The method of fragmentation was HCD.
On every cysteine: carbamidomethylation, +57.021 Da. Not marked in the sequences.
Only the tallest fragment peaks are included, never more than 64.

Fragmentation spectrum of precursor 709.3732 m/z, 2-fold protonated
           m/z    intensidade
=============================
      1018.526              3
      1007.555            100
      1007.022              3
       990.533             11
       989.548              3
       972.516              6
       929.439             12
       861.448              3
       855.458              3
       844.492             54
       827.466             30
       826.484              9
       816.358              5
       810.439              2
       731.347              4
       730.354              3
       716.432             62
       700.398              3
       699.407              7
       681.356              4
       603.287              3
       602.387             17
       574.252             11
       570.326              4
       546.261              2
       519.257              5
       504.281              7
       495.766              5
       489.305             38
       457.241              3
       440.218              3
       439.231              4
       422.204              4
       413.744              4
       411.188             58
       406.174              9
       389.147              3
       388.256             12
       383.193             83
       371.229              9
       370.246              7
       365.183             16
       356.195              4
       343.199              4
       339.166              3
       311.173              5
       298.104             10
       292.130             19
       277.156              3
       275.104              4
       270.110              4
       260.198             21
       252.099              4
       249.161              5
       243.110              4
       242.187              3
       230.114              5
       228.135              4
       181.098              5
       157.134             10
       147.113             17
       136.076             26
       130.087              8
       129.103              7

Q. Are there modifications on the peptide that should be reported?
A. Yes. Mods: cyclisation to pyroglutamate on the N-terminus.

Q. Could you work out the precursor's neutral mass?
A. 1416.732 Da = 2 × (m/z − 1.00728).

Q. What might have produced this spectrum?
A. (-17.03)-QDAIYQNLTQLK (99%)

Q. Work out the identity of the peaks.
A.
mz,ion
129.103,y1-H2O
130.087,y1-NH3
136.076,imm Y
147.113,y1
228.135,int(NL)
230.114,int(TQ)
242.187,y2-H2O
243.110,int(QN)
249.161,int(IY-CO)
260.198,y2
270.110,a3
277.156,int(IY)
292.130,int(YQ)
298.104,b3
343.199,int(LTQ)
356.195,int(QNL)
370.246,y3-H2O
371.229,y3-NH3
383.193,a4
388.256,y3
406.174,int(YQN)
411.188,b4
413.744,y7-H2O 2+
457.241,int(QNLT)
489.305,y4
495.766,y8-NH3 2+
504.281,y8 2+
519.257,int(IYQN)
546.261,a5
574.252,b5
602.387,y5
699.407,y6-NH3
716.432,y6
816.358,b7
826.484,y7-H2O
827.466,y7-NH3
844.492,y7
929.439,b8
989.548,y8-H2O
990.533,y8-NH3
1007.555,y8

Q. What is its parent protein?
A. C-type lectin domain family 4 member M (CLEC4M, Q9H2X3), residues 86 to 97 (not unique: other genes encoding it, 1).

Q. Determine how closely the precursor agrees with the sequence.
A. Theoretical m/z = 709.3697, thus error = +4.9 ppm.

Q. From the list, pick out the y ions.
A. y1, y2, y3, y4, y5, y6, y7 and y8.

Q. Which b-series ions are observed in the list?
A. b3, b4, b5, b7 and b8.